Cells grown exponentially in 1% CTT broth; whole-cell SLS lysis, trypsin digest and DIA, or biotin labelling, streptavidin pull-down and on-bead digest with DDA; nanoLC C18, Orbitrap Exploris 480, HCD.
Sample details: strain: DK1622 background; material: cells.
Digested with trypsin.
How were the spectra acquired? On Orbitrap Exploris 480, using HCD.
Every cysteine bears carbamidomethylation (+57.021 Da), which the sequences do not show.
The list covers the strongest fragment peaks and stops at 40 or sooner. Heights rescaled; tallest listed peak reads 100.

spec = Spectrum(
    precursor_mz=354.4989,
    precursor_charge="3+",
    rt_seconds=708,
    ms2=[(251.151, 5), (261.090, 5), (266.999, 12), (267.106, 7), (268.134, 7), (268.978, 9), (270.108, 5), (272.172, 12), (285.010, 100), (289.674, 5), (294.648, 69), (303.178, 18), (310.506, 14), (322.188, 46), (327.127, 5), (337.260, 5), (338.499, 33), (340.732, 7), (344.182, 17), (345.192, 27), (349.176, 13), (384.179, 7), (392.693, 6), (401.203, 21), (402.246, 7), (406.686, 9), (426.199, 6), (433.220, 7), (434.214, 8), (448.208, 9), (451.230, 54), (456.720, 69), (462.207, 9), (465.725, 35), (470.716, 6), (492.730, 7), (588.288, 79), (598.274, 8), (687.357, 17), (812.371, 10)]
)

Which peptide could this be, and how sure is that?
MENVHEFR
Confidence in the match: 99%
Also possible: none

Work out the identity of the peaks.
b2 261.090, int. HE 267.106, y4 2+ 294.648, y2 322.188, y5 2+ 344.182, y6-NH3 2+ 392.693, y6 2+ 401.203, y3-H2O 433.220, y3 451.230, y7-H2O 2+ 456.720, y7 2+ 465.725, y4 588.288, y5 687.357

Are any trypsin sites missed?
Missed cleavages: none.